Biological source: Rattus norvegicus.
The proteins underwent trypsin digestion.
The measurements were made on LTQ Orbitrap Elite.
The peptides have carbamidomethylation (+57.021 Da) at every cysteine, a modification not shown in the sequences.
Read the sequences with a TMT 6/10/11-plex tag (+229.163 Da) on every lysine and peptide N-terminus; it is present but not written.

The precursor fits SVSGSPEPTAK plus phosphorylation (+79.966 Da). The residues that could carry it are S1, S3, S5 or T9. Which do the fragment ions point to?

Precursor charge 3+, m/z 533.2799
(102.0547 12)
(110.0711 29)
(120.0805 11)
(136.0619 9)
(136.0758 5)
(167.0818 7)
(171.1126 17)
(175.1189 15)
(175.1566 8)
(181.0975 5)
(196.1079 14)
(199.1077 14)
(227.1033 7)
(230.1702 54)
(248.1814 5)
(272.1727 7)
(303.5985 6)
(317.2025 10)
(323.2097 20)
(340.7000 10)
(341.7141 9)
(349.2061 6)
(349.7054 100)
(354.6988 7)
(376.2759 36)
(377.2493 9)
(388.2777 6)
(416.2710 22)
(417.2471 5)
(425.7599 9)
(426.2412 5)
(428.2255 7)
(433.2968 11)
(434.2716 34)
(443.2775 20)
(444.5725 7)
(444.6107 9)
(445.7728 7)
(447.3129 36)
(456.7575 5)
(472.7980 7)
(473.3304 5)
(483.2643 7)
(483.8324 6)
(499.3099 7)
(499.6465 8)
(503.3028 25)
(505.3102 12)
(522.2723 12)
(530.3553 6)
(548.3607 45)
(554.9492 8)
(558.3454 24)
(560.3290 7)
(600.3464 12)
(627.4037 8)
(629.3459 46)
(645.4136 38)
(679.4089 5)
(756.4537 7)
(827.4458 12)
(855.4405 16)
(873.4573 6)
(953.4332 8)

For b3 at 503.3028 and b4 at 560.3290, S5 gives a match and placement on S3 gives none. Evidence: b1 at 317.2025, b2 at 416.2710 and b3 at 503.3028. Fits S5. Does not fit S1. S5 accounts for y4(2+) at 323.2097, y3 at 548.3607 and y4 at 645.4136, which T9 cannot do. Modified at S5: SVSGS[+79.9663]PEPTAK.

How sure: 0.99
Explained peaks: 376.2759 [y1], 447.3129 [y2], 548.3607 [y3], 645.4136 [y4], 323.2097 [y4(2+)], 317.2025 [b1], 416.2710 [b2], 503.3028 [b3], 560.3290 [b4], 530.3553 [y3-H2O], 627.4037 [y4-H2O], 629.3459 [b5-H3PO4], 855.4405 [b7-H3PO4], 388.2777 [a2], 102.0547 [Imm-E], 230.1702 [cleaved tag]